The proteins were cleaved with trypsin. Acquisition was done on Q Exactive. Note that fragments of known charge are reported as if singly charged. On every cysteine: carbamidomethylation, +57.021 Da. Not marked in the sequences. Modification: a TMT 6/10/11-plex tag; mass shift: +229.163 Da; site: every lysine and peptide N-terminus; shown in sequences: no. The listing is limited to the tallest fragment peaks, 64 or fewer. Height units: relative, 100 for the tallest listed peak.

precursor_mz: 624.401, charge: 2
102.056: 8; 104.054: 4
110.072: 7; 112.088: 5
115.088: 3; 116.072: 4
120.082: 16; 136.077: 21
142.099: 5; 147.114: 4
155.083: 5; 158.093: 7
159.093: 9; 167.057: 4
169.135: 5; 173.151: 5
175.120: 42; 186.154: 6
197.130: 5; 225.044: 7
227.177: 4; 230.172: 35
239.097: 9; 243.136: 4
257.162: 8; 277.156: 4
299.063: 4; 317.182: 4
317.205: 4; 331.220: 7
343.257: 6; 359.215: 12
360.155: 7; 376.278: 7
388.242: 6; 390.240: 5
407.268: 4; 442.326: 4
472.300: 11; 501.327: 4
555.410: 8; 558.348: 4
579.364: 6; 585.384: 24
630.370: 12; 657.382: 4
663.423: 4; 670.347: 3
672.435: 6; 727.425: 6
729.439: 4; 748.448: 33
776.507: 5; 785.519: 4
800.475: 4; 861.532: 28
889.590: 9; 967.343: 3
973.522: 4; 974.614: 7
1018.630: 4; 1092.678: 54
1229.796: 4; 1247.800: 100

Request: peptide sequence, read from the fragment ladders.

Neutral mass 1246.787 Da (precursor m/z 624.401, 2+).

y series (read from the C-terminus; start 19.018, water plus a proton):
y1 175.120: +156.102 = R
y? 663.423: +488.303 = a gap that fits K(+229.16) + M (order open)
y? 776.507: +113.084 = L/I
y? 889.590: +113.083 = L/I
Remainder from the last y ion to MH+: 358.20 = E with the terminal +229.16

b-ion ladder, read starting at the N-terminus, from a single proton (1.007):
b1 359.215: +358.208 = E with the terminal +229.16
b2 472.300: +113.085 = L/I
b3 585.384: +113.084 = L/I
b4 748.448: +163.064 = Y
b5 861.532: +113.084 = L/I
b6 974.614: +113.082 = L/I
Remainder from the last b ion to MH+ minus water: 255.17 = a gap that fits R + V (order open)

Given the precursor mass, the b ion at 974.614 and the y ion at 175.120 break bonds that are 99.07 apart: V

Matched peptide: ELLYLIVR. Calculated mass: 1246.785 Da. The masses do not tell L from I, so that choice is not read from the ladders.

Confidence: 99%
Explained peaks:
102.056	immonium E
112.088	immonium R-NH3
136.077	immonium Y
158.093	y1-NH3
175.120	y1
230.172	cleaved tag
257.162	y2-NH3
331.220	a1
359.215	b1
390.240	internal LLY
472.300	b2
585.384	b3
663.423	y5
748.448	b4
776.507	y6
861.532	b5
889.590	y7
974.614	b6
1247.800	p